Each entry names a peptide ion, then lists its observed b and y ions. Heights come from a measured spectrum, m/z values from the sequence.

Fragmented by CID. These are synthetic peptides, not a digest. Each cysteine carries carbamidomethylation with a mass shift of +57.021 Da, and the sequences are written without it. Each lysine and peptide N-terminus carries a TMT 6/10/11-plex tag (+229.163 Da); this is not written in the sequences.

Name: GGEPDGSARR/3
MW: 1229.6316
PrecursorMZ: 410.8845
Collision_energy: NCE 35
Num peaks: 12
175.119 5 y1
201.632 2 y3^2
273.659 100 y5^2
287.192 1 b1
331.220 2 y2
344.213 3 b2
379.699 37 y7^2
473.256 32 b3
489.289 2 y4
528.767 10 b9^2
546.311 1 y5
685.335 32 b5

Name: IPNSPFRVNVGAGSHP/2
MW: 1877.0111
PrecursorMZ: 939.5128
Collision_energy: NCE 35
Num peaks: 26
343.254 8 b1
440.307 3 b2
525.242 2 y6
624.310 4 y7
627.861 1 b9^2
641.382 3 b4
662.841 2 y13^2
677.396 2 b10^2
719.863 3 y14^2
738.435 4 b5
741.425 4 b12^2
768.389 12 y15^2
769.936 6 b13^2
813.452 11 b14^2
837.421 3 y9
881.981 100 b15^2
885.503 3 b6
1140.673 2 b8
1237.644 2 y12
1254.716 1 b9
1353.784 2 b10
1438.719 3 y14
1481.843 1 b12
1535.771 14 y15
1538.864 1 b13
1625.896 3 b14

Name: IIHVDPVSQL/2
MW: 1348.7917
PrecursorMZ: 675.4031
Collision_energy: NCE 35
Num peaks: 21
260.160 2 y2
343.254 5 b1
347.193 11 y3
404.250 30 b5^2
452.776 15 b6^2
456.338 12 b2
502.311 64 b7^2
504.280 5 y9^2
543.314 49 y5
545.827 17 b8^2
593.397 17 b3
609.856 48 b9^2
658.341 14 y6
692.466 25 b4
757.409 2 y7
807.493 100 b5
894.468 7 y8
904.545 1 b6
1003.614 32 b7
1007.552 2 y9
1090.646 7 b8

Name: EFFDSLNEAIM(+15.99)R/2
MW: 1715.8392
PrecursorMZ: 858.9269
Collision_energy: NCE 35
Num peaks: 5
359.213 14 b1
506.276 14 y4
768.377 100 b4
949.477 57 y8
1211.573 29 y10

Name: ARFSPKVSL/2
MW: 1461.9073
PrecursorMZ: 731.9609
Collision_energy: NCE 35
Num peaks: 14
301.207 1 b1
457.308 5 b2
573.363 30 b6^2
581.861 4 y8^2
604.377 1 b3
622.898 28 b7^2
666.414 37 b8^2
675.460 100 y4
691.409 5 b4
772.513 10 y5
788.462 2 b5
859.545 6 y6
1006.613 10 y7
1145.719 2 b6

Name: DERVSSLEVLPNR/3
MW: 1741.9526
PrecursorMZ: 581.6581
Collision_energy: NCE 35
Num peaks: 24
175.119 2 y1
315.674 6 b3^2
345.197 33 b1
386.215 11 y3
408.724 2 b5^2
452.240 4 b6^2
474.240 4 b2
499.299 11 y4
508.782 6 b7^2
573.304 15 b8^2
598.367 17 y5
622.838 35 b9^2
635.367 7 y11^2
679.380 36 b10^2
699.889 100 y12^2
727.410 12 y6
784.928 19 b12^2
840.494 4 y7
927.526 3 y8
1014.558 4 y9
1113.626 3 y10
1145.600 2 b8
1244.668 2 b9
1357.752 2 b10

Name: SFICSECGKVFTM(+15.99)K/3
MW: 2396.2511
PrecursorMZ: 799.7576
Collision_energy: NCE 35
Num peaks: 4
764.389 100 b9^2
771.427 17 y4
813.923 33 b10^2
887.457 17 b11^2

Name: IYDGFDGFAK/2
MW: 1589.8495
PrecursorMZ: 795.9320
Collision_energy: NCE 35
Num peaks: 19
343.254 14 b1
376.276 18 y1
447.313 11 y2
506.318 7 b2
543.277 3 y8^2
594.381 5 y3
621.345 100 b3
651.403 97 y4
678.366 6 b4
766.430 10 y5
825.434 6 b5
913.498 5 y6
940.461 81 b6
970.520 86 y7
997.483 3 b7
1085.547 12 y8
1144.551 6 b8
1215.588 10 b9
1248.610 25 y9

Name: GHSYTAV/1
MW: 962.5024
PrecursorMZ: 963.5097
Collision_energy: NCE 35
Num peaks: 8
287.192 2 b1
424.251 24 b2
453.234 2 y4
511.283 29 b3
674.346 59 b4
677.325 9 y6
775.394 78 b5
846.431 100 b6

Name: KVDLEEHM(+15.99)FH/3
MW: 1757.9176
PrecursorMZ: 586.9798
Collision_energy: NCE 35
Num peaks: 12
303.145 10 y2
343.752 5 b2^2
401.265 81 b3^2
450.181 10 y3
457.807 10 b4^2
522.329 24 b5^2
537.221 5 y8^2
655.379 71 b7^2
728.897 43 b8^2
801.523 38 b3
802.431 100 b9^2
958.409 10 y7

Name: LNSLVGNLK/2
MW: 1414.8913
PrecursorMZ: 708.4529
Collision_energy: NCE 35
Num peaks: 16
343.254 23 b1
376.276 35 y1
457.297 23 b2
489.360 20 y2
544.329 35 b3
603.403 14 y3
657.413 62 b4
660.424 100 y4
756.482 60 b5
759.493 64 y5
813.503 14 b6
872.577 22 y6
927.546 25 b7
959.609 25 y7
1040.630 21 b8
1073.652 46 y8

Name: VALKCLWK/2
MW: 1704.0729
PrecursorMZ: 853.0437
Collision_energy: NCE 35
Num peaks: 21
329.239 30 b1
376.276 49 y1
400.276 28 b2
435.812 5 b4^2
513.360 22 b3
515.828 12 b5^2
562.355 56 y2
572.370 24 b6^2
596.867 13 y5^2
653.409 24 y6^2
665.409 24 b7^2
675.439 29 y3
688.928 100 y7^2
835.470 68 y4
870.618 40 b4
1030.648 20 b5
1143.732 43 b6
1192.728 46 y5
1305.812 26 y6
1329.812 46 b7
1376.849 72 y7

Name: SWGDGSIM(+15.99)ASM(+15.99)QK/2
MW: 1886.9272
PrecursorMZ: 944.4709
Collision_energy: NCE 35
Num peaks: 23
317.202 2 b1
376.276 10 y1
503.282 7 b2
504.334 5 y2
560.303 2 b3
578.799 2 y8^2
651.370 2 y3
675.330 100 b4
732.351 5 b5
738.402 5 y4
786.373 2 y12^2
809.439 7 y5
819.383 7 b6
932.468 7 b7
956.474 2 y6
1069.558 2 y7
1079.503 5 b8
1150.540 31 b9
1213.612 40 y9
1237.572 2 b10
1384.607 2 b11
1385.660 2 y11
1512.666 2 b12